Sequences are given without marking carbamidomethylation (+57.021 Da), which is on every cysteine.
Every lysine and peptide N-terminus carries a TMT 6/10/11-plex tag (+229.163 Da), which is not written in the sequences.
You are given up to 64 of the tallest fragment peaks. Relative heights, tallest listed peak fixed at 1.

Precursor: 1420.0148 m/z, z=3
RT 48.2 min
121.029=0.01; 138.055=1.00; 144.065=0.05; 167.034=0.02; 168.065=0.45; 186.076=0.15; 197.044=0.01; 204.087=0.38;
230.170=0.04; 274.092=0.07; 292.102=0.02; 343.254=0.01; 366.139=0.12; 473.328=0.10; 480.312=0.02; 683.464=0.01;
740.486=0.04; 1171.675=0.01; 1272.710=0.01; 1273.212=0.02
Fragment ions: nothing assigned
Candidate: no peptide assigned
Precursor neutral mass: 4257.023 Da

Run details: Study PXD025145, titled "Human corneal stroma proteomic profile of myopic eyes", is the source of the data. The specimen is from Homo sapiens. Conditions of this sample: run type: fraction series; material: corneal stroma tissue (surgical lenticule); clinical group: myopia; tmt channels: low myopia (3 pools) and high myopia (3 pools); fraction: fraction 8. The digestion used trypsin. Spectra from Q Exactive, fragmentation method HCD.